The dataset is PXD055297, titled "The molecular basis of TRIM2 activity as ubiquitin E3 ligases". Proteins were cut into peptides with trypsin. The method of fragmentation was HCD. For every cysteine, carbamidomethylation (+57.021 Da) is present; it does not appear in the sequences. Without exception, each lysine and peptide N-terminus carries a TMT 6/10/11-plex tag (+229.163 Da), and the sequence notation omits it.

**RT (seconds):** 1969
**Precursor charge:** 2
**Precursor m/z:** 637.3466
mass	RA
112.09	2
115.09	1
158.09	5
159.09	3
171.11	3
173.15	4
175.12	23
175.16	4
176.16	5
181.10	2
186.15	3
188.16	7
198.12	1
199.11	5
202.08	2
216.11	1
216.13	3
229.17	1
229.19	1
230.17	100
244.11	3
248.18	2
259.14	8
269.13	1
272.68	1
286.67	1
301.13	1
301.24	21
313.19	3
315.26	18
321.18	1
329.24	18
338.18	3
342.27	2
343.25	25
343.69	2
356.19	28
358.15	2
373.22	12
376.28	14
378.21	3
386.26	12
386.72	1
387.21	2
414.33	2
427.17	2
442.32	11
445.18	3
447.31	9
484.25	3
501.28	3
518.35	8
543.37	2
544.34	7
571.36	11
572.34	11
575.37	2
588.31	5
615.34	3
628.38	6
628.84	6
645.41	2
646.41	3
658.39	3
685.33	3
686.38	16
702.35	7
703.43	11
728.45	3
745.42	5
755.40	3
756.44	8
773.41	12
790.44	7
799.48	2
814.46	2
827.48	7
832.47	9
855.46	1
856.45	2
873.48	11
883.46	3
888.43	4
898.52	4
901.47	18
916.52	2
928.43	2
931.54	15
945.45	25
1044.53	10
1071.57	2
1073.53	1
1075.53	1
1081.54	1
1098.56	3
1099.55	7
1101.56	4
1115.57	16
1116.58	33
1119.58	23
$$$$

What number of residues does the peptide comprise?
9 residues.

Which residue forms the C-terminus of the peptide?
Arginine (R).

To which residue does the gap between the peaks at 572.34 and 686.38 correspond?
That is a gap of 114.04, so it matches asparagine (N) (residue mass 114.04).

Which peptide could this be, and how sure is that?
VGWNSQPTR
How sure: 99%

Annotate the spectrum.
* 112.09 = immonium R-NH3
* 158.09 = y1-NH3
* 159.09 = immonium W
* 175.12 = y1
* 230.17 = tag ion
* 259.14 = y2-NH3
* 301.24 = a1
* 329.24 = b1
* 356.19 = y3-NH3
* 358.15 = int GWN
* 373.22 = y3
* 386.26 = b2
* 445.18 = int GWNS
* 484.25 = y4-NH3
* 501.28 = y4
* 544.34 = a3
* 572.34 = b3
* 588.31 = y5
* 658.39 = a4
* 685.33 = y6-NH3
* 686.38 = b4
* 702.35 = y6
* 745.42 = a5
* 755.40 = b5-H2O
* 773.41 = b5
* 873.48 = a6
* 883.46 = b6-H2O
* 888.43 = y7
* 901.47 = b6
* 928.43 = y8-NH3
* 945.45 = y8
Likely also present: IVEGQAAK (2+, m/z 637.40): y1 376.28, b2 442.32, y2 447.31, y3 518.35, b3 571.36, y4 646.41, y5 703.43, b5 756.44, b6 827.48, y6 832.47, b7 898.52, y7 931.54